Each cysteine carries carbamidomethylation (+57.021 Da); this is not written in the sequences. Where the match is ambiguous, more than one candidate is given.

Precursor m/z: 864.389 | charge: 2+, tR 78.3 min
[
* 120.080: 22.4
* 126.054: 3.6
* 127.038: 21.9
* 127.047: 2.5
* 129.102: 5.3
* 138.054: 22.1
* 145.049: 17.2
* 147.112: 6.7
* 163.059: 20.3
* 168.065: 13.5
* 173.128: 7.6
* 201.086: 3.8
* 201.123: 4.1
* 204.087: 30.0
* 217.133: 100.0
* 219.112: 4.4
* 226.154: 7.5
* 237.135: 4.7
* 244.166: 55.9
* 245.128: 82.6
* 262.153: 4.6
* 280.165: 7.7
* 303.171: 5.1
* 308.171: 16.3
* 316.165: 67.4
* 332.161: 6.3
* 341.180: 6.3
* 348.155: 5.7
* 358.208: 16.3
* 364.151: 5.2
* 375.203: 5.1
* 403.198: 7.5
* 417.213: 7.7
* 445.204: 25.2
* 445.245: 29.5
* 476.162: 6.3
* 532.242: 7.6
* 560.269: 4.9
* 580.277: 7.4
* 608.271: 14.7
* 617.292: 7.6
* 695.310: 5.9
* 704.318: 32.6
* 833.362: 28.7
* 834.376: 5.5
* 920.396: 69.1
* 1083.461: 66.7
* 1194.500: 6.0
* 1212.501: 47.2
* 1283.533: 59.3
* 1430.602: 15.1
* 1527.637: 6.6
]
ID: LSPFAEYSESGDSNPK
Confidence in the match: 99%
PTMs: none; Formula: C75H110N18O29; Monoisotopic mass: 1726.7686 Da; Intensity explained: 80%; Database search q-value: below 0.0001; Measured neutral mass: 1726.763 Da; Residues the ladder does not order: L1-S2
Fragment annotation: y1 147.11 | y2 244.17 | y3 358.21 | y5 560.27 | y6 617.29 | y7 704.32 | y8 833.36 | y9 920.40 | y10 1083.46 | y11 1212.50 | y13 1430.60 | y14 1527.64 | b2 201.12 | b4 445.25 | b12 1283.53 | y1-H2O 129.10 | y2-H2O 226.15 | y3-NH3 341.18 | y11-H2O 1194.50 | b3-H2O 280.17 | a2 173.13 | AE internal 201.09 | PF-CO internal 217.13 | FA internal 219.11 | PF internal 245.13 | PFA internal 316.17 | SPF internal 332.16 | FAE internal 348.16 | AEY internal 364.15 | SPFA internal 403.20 | PFAE internal 445.20 | PFAEY internal 608.27 | F immonium 120.08

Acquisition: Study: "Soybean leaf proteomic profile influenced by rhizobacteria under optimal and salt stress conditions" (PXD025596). The biological material was derived from Glycine max. Sample conditions: material: leaf; setting: growth chamber, vermiculite; time: 28 days after planting. The protease used was trypsin. Mass spectrometer: Q Exactive HF.